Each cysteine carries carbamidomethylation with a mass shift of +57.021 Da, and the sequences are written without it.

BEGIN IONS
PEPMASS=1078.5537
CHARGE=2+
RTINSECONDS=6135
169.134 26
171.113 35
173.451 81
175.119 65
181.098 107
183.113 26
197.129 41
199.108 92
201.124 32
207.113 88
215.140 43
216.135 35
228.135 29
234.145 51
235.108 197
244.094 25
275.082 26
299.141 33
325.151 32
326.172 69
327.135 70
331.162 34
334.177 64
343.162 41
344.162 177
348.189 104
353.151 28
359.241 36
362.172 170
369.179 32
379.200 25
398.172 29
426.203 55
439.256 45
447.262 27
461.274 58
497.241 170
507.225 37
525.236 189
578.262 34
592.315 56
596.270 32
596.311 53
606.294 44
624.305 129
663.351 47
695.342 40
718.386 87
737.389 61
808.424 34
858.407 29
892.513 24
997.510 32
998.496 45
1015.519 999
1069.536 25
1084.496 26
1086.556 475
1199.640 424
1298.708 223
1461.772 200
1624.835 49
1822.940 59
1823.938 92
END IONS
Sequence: YAVPTYYVLAPAEASSNLAR [99%]
Modified residues: none; Molecular formula: C99H150N24O30; Precursor mass error: -1.0 ppm; Matched intensity: 77%; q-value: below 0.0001; Protein: Glutamyl-tRNA(Gln) amidotransferase subunit A (gatA, Q8R679); Protein positions: 307-326; Precursor neutral mass: 2155.093 Da; Order taken from the database: Y1-A2, P4-T5, P11-E13, A14-N17, L18-A19
Explained peaks: 175.119 -> y1 +R | 359.241 -> y3 +LA | 718.386 -> y7 | 1015.519 -> y10 +PAE | 1086.556 -> y11 +A | 1199.640 -> y12 +L | 1298.708 -> y13 +V | 1461.772 -> y14 +Y | 1624.835 -> y15 +Y | 1822.940 -> y17 +PT | 235.108 -> b2 +YA | 334.177 -> b3 +V | 695.342 -> b6 +PTY | 858.407 -> b7 +Y | 997.510 -> y10-H2O | 998.496 -> y10-NH3 | 207.113 -> a2 | 169.134 -> VP-CO internal | 171.113 -> AV internal | 181.098 -> PT-H2O internal | 197.129 -> VP internal | 199.108 -> PT internal | 228.135 -> NL internal | 299.141 -> YY-CO internal | 327.135 -> YY internal | 344.162 -> PTY-H2O internal | 362.172 -> PTY internal | 369.179 -> APAE internal | 426.203 -> YYV internal | 447.262 -> YVLA internal | 525.236 -> PTYY internal | 624.305 -> PTYYV internal | 737.389 -> PTYYVL internal | 1823.938 -> y17 M+1
Probable second peptide in the scan: ELKPVEITVATNENFGDYQCNFAMINSK/3 at m/z 1078.18, with 234.145 -> y2 | 348.189 -> y3 | 461.274 -> y4 | 592.315 -> y5 | 663.351 -> y6 | 1084.496 -> y9

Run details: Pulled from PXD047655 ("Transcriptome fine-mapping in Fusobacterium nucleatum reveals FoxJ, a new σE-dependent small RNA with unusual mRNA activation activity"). This one is from Fusobacterium nucleatum subsp. nucleatum ATCC 23726. The sample: strain: ATCC 23726; material: cells; genome: NZ_CP028109.1. Enzyme used for proteolysis: trypsin. Instrument used: Orbitrap Fusion. Fragmentation used: HCD.